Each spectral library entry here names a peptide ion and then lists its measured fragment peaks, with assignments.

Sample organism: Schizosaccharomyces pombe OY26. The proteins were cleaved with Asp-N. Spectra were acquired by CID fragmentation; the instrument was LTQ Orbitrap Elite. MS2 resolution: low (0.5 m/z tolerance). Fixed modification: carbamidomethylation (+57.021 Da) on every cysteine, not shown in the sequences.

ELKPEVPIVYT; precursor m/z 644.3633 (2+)
265.09 32;
283.11 47 [y2];
364.17 19 [y3-H2O];
454.26 24;
503.29 28;
570.74 23;
574.32 22 [y5-H2O];
576.86 55;
583.01 29;
584.93 86 [b10²⁺];
592.28 87 [y5];
593.39 23 [y5+i];
600.08 17;
605.27 25;
611.14 25;
614.33 57;
615.91 17;
667.68 19;
668.45 22;
674.78 27;
678.41 74;
679.62 30;
686.48 21;
687.21 24;
687.84 29;
692.27 24;
693.27 17;
694.39 24;
695.34 20;
696.43 82 [b6];
697.77 37;
700.99 31;
702.08 22;
703.22 20;
711.33 17;
715.19 39;
723.44 39;
724.14 20;
724.87 24;
726.08 18;
726.93 20;
728.69 17;
735.68 19;
738.43 18;
739.39 25;
746.31 24;
747.33 27;
753.25 19;
759.66 71;
768.80 66;
776.22 35;
776.82 20;
785.90 19;
803.65 28;
832.02 19;
844.67 35;
888.44 41 [b8-H2O];
906.41 41 [b8];
917.52 17 [y8];
953.43 21;
987.54 73 [b9-H2O];
988.68 27 [b9-H2O+i];
1005.54 100 [b9];
1006.59 26 [b9+i]
Match confidence: 0.99